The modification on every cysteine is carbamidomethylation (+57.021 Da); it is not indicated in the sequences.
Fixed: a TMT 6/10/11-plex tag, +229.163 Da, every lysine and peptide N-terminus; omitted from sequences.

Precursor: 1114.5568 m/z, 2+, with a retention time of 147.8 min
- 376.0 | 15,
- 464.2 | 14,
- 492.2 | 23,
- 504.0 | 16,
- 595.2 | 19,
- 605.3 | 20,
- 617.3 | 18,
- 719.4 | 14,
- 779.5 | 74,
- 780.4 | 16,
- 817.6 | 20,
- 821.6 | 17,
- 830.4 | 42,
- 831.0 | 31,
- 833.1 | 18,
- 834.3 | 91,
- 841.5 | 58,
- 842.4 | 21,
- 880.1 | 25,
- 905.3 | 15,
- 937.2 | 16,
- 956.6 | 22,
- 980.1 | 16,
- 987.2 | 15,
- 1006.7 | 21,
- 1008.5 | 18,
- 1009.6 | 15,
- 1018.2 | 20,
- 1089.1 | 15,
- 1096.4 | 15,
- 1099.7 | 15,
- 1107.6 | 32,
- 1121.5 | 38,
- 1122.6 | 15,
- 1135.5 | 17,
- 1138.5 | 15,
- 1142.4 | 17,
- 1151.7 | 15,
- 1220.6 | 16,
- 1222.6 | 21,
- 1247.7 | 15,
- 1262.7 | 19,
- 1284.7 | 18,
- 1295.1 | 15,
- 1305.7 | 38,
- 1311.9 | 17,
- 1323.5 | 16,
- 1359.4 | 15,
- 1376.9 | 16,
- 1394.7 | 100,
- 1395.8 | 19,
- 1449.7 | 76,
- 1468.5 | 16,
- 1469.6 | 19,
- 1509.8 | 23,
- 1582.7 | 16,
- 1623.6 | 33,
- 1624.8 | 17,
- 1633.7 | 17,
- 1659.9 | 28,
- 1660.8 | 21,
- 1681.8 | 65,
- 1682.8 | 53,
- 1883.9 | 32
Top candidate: DFINDATDVNDALGYVTR
Confidence in the match: confident
Modifications: only the fixed ones
Molecular formula: C94[13C]4H151N24[15N]O34
Intensity explained: 46%
Bonds covered: 11 of 17
Protein match: Collagen alpha-1(VI) chain (COL6A1, P12109)
Location: 908-925
Taxon: Homo sapiens
Neutral mass: 2227.099 Da
Residues the ladder does not order: N10-D11, A12-L13, G14-R18
Matched peaks: 595.2 is y5, 779.5 is y7, 1008.5 is y9, 1107.6 is y10, 1222.6 is y11, 1323.5 is y12, 1394.7 is y13, 1509.8 is y14, 1623.6 is y15, 1883.9 is y17, 492.2 is b2, 605.3 is b3, 719.4 is b4, 834.3 is b5, 1121.5 is b8, 1220.6 is b9, 1449.7 is b11, 1633.7 is b13, 464.2 is a2, 780.4 is y7 iso1, 1009.6 is y9 iso1, 1122.6 is b8 iso1, 1395.8 is y13 iso1, 1624.8 is y15 iso1

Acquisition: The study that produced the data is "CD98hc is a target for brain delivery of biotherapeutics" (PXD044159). The origin of the sample is Homo sapiens. The sample was digested using trypsin. Mass spectrometer: Orbitrap Fusion. Fragmentation method: CID. The fragment scans are low resolution (about ±0.5 m/z).